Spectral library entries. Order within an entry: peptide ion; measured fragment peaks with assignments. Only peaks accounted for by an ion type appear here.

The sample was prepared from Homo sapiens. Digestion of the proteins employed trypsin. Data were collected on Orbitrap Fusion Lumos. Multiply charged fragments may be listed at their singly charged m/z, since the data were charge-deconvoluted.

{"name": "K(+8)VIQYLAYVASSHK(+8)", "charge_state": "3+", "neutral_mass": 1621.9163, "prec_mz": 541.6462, "mz": [110.07,136.08,137.12,235.14,242.15,263.14,292.19,318.68,379.22,383.17,405.21,466.25,477.33,519.28,537.29,623.37,636.36,640.39,753.48,796.52,799.42,807.49,824.51,870.46,983.54,987.58,1086.65,1146.60,1274.66,1387.75,1486.82,1622.92], "intensity": [3,60,12,8,3,4,7,7,4,3,5,26,12,9,98,4,65,61,36,4,76,5,100,53,7,70,4,5,4,7,6,44], "ion": ["Imm-H","Imm-Y","y1-18","int(YV-28)","int(IQ)","int(YV)","y2","y6^2","y3","int(ASSH)","int(IQY)","y4","b4","y5-18","y5","b5-17","y6","b5","b6","a7","y7","b7-17","b7","y8","y9","b8","b9","y10","y11","y12","y13","prec"]}
Posterior probability: 0.99

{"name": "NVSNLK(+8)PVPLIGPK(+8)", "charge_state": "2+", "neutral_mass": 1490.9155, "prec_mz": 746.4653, "mz": [137.12,186.12,214.12,252.18,309.20,324.23,397.18,415.19,422.29,511.25,528.28,632.42,828.54,860.51,964.65,1070.65,1077.74,1183.73,1191.78,1240.75,1261.79,1278.81,1377.88,1491.93], "intensity": [3,5,4,2,4,1,2,3,1,1,6,5,33,1,10,1,3,2,4,1,1,17,2,100], "ion": ["y1-18","a2","b2","y2","y3","int(PLI)","b4-18","b4","y4","b5-17","b5","y6","y8","b8","y9","b10","y10","b11","y11","b12","y12-17","y12","y13","prec"]}
Posterior probability: 0.99

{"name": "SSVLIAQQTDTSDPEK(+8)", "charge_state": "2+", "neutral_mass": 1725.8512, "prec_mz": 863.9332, "mz": [256.13,274.14,381.22,387.22,500.31,684.33,799.35,900.40,1028.46,1139.50,1156.52,1227.56,1323.62,1340.64,1453.72], "intensity": [20,26,19,27,6,5,9,16,20,10,22,100,4,36,4], "ion": ["b3-18","b3","y3","b4","b5","y6","y7","y8","y9","y10-17","y10","y11","y12-17","y12","y13"]}
Posterior probability: 0.99